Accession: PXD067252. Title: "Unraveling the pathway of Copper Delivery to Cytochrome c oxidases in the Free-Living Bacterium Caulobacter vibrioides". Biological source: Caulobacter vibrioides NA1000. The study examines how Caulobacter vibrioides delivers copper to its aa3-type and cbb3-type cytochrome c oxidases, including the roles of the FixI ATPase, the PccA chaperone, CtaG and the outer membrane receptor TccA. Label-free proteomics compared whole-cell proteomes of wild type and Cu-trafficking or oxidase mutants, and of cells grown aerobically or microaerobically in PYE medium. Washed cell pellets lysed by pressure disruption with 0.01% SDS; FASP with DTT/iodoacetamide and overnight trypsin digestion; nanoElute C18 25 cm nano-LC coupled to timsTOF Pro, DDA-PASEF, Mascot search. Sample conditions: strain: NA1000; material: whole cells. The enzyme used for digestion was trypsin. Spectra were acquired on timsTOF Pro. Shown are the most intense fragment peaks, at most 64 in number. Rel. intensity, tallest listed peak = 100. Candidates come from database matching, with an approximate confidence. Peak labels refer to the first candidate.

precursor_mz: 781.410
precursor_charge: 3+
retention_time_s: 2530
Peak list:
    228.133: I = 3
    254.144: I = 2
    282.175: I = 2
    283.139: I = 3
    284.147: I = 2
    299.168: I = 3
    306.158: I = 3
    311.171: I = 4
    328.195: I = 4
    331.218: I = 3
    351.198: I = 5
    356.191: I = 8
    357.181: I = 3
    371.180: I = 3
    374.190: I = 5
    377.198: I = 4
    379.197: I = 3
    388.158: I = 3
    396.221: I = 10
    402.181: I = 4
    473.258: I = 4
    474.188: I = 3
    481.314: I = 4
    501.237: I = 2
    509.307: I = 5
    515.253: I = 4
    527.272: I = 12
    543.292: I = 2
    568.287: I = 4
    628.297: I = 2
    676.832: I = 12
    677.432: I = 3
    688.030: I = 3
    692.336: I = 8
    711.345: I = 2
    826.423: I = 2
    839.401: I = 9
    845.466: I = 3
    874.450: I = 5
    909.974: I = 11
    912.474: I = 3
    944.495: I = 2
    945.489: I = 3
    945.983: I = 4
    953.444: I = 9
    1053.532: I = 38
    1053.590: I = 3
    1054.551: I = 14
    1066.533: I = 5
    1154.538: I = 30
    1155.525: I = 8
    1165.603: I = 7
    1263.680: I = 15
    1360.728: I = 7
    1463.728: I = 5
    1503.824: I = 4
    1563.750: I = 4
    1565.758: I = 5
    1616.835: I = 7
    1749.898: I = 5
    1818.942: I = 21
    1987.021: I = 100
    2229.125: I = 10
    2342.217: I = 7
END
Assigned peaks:
m/z 1987.021: y19
m/z 1818.942: y17
m/z 909.974: y17(2+)
m/z 2229.125: y23
m/z 356.191: b5
m/z 1360.728: y12
m/z 1616.835: y15
m/z 874.450: y16(2+)
m/z 1565.758: b18
m/z 311.171: internal APAA
m/z 328.195: a5
m/z 945.983: y18(2+) 13C
m/z 331.218: y2
m/z 228.133: b3
m/z 283.139: internal GGAP
m/z 945.489: y18(2+)
Possible sequences:
* LGGGAPAAMNAANEVAVAAFLDRR (strong, 90%)
Mods: none
Formula: C100H164N32O31S
Calculated mass: 2341.1961 Da
Bonds covered: 10 of 23
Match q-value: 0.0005
Source protein: 1-deoxy-D-xylulose 5-phosphate reductoisomerase (dxr, B8GWR7)
Protein's organism: Caulobacter vibrioides
Precursor neutral mass: 2341.208 Da
Residues the ladder does not order: G4-A5, N10-A12, N13-A18, A19-D22